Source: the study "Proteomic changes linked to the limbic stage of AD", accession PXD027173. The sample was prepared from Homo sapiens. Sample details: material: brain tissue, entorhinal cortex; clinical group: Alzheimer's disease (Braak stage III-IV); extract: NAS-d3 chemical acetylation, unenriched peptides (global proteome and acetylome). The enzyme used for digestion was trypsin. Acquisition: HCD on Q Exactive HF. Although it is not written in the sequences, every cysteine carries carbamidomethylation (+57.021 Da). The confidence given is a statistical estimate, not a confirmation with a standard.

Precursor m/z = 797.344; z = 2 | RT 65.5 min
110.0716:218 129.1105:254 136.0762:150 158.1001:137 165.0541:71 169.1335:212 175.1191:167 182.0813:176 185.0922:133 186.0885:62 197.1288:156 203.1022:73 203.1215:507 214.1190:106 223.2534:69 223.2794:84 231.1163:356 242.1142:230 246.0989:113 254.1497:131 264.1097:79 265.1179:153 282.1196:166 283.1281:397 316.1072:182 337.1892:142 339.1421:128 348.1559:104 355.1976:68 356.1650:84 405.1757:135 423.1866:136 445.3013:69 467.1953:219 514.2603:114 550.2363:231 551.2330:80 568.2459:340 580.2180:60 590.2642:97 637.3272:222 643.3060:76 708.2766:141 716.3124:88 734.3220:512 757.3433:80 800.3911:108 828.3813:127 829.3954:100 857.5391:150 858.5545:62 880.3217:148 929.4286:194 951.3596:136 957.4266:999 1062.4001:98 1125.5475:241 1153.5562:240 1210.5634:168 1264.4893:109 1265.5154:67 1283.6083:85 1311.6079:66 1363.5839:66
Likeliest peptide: MVVGGAQAGDAGTYHC (prob. 90%)
Theoretical neutral mass: 1592.6712 Da | Backbone bonds with an ion: 7 of 15 | Protein's organism: Homo sapiens | Termini: one end was not made by the enzyme
Annotated peaks:
203.1215	a2
231.1163	b2
110.0716	immonium H
316.1072	y2
136.0762	immonium Y
880.3217	y8
708.2766	y6
951.3596	y9
1264.4893	y13
214.1190	internal VGG
1062.4001	y10-NH3
1363.5839	y14
186.0885	internal GGA
580.2180	y4